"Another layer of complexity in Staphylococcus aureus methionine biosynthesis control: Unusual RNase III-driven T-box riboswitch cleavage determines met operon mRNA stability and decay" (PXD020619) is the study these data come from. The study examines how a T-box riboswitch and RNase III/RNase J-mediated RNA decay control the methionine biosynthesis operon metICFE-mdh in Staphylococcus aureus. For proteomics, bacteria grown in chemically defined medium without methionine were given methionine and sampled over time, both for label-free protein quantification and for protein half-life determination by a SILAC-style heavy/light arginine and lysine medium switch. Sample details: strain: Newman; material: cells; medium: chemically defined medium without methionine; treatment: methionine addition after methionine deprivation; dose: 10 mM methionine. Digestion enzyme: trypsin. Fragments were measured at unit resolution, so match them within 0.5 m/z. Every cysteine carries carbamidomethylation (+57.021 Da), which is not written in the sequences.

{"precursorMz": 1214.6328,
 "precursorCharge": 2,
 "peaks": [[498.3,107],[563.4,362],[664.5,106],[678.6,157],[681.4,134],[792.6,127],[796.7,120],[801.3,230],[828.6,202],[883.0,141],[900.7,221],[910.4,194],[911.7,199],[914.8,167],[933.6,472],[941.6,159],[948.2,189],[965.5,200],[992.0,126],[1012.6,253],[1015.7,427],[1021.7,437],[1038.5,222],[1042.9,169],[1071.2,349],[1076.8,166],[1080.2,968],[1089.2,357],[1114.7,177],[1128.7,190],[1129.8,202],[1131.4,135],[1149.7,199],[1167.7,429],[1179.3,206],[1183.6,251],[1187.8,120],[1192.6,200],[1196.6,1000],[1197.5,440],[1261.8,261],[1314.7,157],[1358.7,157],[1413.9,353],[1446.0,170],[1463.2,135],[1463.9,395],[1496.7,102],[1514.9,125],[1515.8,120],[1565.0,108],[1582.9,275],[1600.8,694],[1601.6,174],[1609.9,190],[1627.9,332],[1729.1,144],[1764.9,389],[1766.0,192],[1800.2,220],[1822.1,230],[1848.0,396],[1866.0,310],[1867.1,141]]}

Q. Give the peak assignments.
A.
mz,ion
1600.8,y14
933.6,b17++
1021.7,y18++
1167.7,b11
1015.7,y9
1848.0,b17-H2O
1463.9,y13
1764.9,b16
563.4,y5
1089.2,b20++
1413.9,b13
1627.9,b15
1866.0,b17
1582.9,y14-H2O
1261.8,y11
1012.6,y18-H2O++
801.3,y14++
900.7,y16++
1179.3,y21++
828.6,b8
965.5,b9
1149.7,b11-H2O
1766.0,b16 isotope
1609.9,b15-H2O
948.2,y17-H2O++
1114.7,y10
1601.6,y14 isotope
1446.0,y13-H2O
914.8,y8
1314.7,b12
1729.1,y15
883.0,b16++
1867.1,b17 isotope
1514.9,b14
1515.8,b14 isotope
498.3,b5-H2O
664.5,y6
1496.7,b14-H2O

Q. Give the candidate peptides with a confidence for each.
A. ATVDEIAQHSDFVTLHTPLTPK(+8.01)
How sure: 0.99

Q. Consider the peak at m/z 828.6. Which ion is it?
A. m/z 828.6: b8, the first 8 residues (ATVDEIAQ), charge 1+.

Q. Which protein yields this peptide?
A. D-3-phosphoglycerate dehydrogenase (serA, A0A0H3KDB7), residues 189 to 210.